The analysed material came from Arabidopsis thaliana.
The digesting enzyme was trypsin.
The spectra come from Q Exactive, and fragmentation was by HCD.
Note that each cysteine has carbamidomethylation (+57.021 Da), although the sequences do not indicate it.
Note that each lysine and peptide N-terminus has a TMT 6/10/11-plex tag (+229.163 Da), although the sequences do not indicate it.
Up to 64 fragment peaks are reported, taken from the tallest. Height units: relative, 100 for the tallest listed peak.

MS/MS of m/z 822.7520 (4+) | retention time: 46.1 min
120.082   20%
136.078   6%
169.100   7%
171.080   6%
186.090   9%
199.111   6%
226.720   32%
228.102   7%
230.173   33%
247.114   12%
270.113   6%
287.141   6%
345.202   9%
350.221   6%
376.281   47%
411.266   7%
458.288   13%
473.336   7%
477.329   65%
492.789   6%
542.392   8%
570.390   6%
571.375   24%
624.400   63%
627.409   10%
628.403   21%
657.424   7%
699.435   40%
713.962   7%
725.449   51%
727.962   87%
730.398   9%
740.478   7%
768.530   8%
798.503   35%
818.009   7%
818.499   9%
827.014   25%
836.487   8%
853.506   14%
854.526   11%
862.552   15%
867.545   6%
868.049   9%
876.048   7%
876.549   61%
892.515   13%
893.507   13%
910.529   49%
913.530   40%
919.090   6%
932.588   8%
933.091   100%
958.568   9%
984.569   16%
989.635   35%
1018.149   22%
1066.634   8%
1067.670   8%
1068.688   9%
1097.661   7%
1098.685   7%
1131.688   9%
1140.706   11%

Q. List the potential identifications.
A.
#1 DLIGAVNAIKPTVLIGTSGVGQTFTK - 0.99

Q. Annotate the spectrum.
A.
120.082 imm. F
186.090 internal NA
199.111 internal PT
230.173 whole tag
287.141 internal GQT
345.202 b1
376.281 y1
411.266 internal PTVL
458.288 b2
477.329 y2
542.392 internal AIK
571.375 b3
624.400 y3
628.403 b4
699.435 b5
725.449 y4
798.503 b6
818.009 b12-NH3²⁺
818.499 precursor-NH3⁴⁺
836.487 y5-NH3
853.506 y5
867.545 b13-NH3²⁺
868.049 b13-NH3²⁺ isotope
876.048 b13²⁺
892.515 y6-H2O
893.507 y6-NH3
910.529 y6
1066.634 y8
1131.688 b19-NH3²⁺